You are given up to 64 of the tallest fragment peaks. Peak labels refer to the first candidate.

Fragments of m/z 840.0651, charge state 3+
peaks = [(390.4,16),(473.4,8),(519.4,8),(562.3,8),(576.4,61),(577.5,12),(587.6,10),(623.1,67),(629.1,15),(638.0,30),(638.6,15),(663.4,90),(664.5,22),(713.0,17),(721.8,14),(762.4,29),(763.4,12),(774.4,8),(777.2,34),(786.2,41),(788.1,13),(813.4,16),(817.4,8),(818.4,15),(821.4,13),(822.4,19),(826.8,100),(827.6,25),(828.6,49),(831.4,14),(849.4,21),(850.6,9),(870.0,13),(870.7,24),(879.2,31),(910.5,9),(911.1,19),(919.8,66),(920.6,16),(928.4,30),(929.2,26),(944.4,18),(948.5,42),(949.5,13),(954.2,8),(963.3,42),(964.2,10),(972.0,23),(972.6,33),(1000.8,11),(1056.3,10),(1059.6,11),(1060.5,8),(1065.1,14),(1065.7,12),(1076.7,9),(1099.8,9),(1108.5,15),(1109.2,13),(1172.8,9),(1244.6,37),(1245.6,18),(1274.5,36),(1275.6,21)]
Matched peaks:
ion	m/z
y4	390.4
y5	519.4
y6	576.4
y7	663.4
y8	762.4
y9	849.4
y10	948.5
y11	1076.7
y13	1244.6
y13²⁺	623.1
y16²⁺	788.1
b4	562.3
b6	774.4
b8	944.4
b9	1059.6
b10²⁺	587.6
b11	1274.5
b11²⁺	638.0
b14²⁺	786.2
b16²⁺	879.2
b17²⁺	928.4
b18²⁺	972.0
b19²⁺	1000.8
b20²⁺	1065.1
b21²⁺	1108.5
b23²⁺	1172.8
b13-H2O²⁺	713.0
b16-H2O²⁺	870.0
a7	817.4
y6+i	577.5
y7+i	664.5
y8+i	763.4
y9+i	850.6
y10+i	949.5
b9+i	1060.5
y13+i	1245.6
b11+i	1275.6
Hits:
#1 FEERPDAVDNTPAQVSVSGESGAR (99%)
Modified residues: none
Calculated monoisotopic mass: 2517.1732 Da
Error: +0.1 ppm
Matched intensity: 57%
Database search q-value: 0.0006
Neutral mass: 2517.173 Da

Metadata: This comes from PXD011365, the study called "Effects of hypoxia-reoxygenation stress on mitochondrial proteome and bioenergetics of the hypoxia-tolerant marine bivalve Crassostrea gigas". This sample is of Magallana gigas origin. Sample conditions: material: gill mitochondria. The peptides result from digestion with trypsin. The data were collected using CID fragmentation. Fragment tolerance: 0.5 m/z.